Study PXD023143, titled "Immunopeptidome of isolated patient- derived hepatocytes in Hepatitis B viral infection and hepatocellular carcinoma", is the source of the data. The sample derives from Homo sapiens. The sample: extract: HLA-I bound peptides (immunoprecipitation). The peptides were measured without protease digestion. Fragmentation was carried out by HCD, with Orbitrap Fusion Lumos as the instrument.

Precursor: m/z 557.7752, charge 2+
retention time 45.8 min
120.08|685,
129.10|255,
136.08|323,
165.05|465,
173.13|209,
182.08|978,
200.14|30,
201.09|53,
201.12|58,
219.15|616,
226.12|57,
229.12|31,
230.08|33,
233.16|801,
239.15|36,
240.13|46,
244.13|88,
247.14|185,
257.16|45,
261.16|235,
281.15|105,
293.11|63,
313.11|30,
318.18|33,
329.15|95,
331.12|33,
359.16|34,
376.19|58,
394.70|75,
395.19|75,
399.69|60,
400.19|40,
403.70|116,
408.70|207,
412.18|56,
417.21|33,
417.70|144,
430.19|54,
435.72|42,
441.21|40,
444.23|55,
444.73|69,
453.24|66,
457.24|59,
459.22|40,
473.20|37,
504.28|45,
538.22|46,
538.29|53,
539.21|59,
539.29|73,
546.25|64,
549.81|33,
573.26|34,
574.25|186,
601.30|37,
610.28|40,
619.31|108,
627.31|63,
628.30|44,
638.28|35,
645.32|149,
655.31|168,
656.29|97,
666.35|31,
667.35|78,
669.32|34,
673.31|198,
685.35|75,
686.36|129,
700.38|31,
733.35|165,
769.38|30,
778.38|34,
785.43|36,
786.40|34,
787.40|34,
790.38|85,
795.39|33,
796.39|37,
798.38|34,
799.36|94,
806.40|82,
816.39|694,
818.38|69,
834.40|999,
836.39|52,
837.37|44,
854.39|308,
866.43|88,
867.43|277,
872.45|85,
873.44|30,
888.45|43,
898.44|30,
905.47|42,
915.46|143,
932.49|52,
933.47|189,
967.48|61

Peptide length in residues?
9 residues.

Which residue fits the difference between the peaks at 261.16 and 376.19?
The spacing comes out at 115.03. That corresponds to aspartate (D), residue mass 115.03.

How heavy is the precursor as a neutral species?
1113.536 Da, found by subtracting 1.00728 from the m/z and multiplying the difference by 2.

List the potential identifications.
FIDKDNTVY (confidence 99%)

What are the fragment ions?
120.08 = imm(F) | 136.08 = imm(Y) | 173.13 = internal TV-28 | 182.08 = y(1) | 201.12 = internal TV | 229.12 = internal ID | 230.08 = internal DN | 233.16 = a(2) | 244.13 = b(4)-17^2 | 261.16 = b(2) | 281.15 = y(2) | 313.11 = internal DNT-18 | 331.12 = internal DNT | 359.16 = internal DKD | 376.19 = b(3) | 408.70 = b(7)-18^2 | 417.70 = b(7)^2 | 430.19 = internal DNTV | 459.22 = internal KDNT | 473.20 = internal DKDN | 504.28 = b(4) | 601.30 = b(5)-18 | 619.31 = b(5) | 733.35 = b(6) | 806.40 = a(7) | 816.39 = b(7)-18 | 834.40 = b(7) | 837.37 = y(7)-17 | 854.39 = y(7) | 905.47 = a(8) | 915.46 = b(8)-18 | 933.47 = b(8) | 967.48 = y(8)

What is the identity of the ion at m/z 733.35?
The signal at m/z 733.35 corresponds to b(6), namely the first 6 residues (FIDKDN), charge 1+.

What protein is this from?
Serum paraoxonase/lactonase 3 (PON3, Q15166), residues 119 to 127.

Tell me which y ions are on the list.
y1, y2, y7 and y8.

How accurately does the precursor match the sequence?
By calculation the m/z is 557.7744, which means an error of +1.4 ppm.